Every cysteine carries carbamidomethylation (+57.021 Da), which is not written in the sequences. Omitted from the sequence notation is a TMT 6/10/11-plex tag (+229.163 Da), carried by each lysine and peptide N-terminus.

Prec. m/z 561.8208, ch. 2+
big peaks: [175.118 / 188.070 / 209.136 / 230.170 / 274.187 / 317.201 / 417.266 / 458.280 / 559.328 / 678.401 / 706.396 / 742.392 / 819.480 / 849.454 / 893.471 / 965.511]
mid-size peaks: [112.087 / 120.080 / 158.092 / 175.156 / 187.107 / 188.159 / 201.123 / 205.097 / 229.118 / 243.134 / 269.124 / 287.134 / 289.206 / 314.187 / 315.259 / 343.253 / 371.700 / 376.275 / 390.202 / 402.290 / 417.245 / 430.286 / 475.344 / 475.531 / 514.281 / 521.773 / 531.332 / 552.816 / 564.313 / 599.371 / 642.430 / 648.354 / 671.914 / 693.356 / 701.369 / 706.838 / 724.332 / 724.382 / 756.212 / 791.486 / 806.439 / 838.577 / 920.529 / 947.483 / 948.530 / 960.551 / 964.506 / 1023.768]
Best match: SIEFLER
Assignment confidence: near certain
Chemical formula: C48[13C]4H84N11[15N]O15
Theoretical neutral mass: 1121.6284 Da
Mass error: -1.2 ppm
Intensity explained: 52%
Bond coverage: 6 of 6
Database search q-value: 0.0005
Species: Mus musculus
Fragment ions: b3 = 559.328, y1 = 175.118, b4 = 706.396, cleaved tag = 230.170, b5 = 819.480, b1 = 317.201, a4 = 678.401, a3 = 531.332, y4 = 564.313, b2 = 430.286, y6 = 806.439, immonium F = 120.080, y1-NH3 = 158.092, a2 = 402.290, b6 = 948.530, y2-NH3 = 287.134, precursor-H2O^2+ = 552.816, a6 = 920.529, y3 = 417.245, a1 = 289.206, y5 = 693.356, internal IEF = 390.202, a5 = 791.486, internal IE = 243.134, immonium R-NH3 = 112.087

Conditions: Taxon: Mus musculus. Sample details: strain: C57BL/6J; genotype: wild type. The digesting enzyme was trypsin. Note that the instrument was Orbitrap Fusion Lumos.